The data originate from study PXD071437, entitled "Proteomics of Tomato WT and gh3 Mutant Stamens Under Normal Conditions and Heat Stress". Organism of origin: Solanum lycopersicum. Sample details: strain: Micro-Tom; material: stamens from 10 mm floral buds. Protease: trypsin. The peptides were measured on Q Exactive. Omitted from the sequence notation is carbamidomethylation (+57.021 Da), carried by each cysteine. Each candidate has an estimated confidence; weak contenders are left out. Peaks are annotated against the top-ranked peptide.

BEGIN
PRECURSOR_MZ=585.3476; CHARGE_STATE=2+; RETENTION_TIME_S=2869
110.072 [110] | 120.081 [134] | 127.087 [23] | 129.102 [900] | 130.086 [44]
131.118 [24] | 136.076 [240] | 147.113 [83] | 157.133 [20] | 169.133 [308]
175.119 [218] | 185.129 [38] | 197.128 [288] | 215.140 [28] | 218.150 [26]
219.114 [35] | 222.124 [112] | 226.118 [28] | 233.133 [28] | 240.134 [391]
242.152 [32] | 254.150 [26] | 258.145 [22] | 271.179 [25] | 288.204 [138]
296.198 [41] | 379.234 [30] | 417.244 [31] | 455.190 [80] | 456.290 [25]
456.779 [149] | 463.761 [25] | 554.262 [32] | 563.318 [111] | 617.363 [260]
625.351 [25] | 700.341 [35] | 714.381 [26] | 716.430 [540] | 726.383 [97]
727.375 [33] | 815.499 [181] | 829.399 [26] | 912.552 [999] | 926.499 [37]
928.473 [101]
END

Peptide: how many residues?
The peptide is 10 residues long.

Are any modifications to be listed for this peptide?
Modifications to report: none.

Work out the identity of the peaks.
y1 +R 175.119
y2 +L 288.204
y3 +E 417.244
y5 +TV 617.363
y6 +V 716.430
y7 +V 815.499
y8 +P 912.552
y8^2+ 456.779
b2 +EK 258.145
y2-NH3 271.179
b2-H2O 240.134
int(PV-CO) 169.133
int(PV) 197.128
int(PVV) 296.198

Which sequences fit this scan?
EKPVVTVELR
Posterior probability: 0.99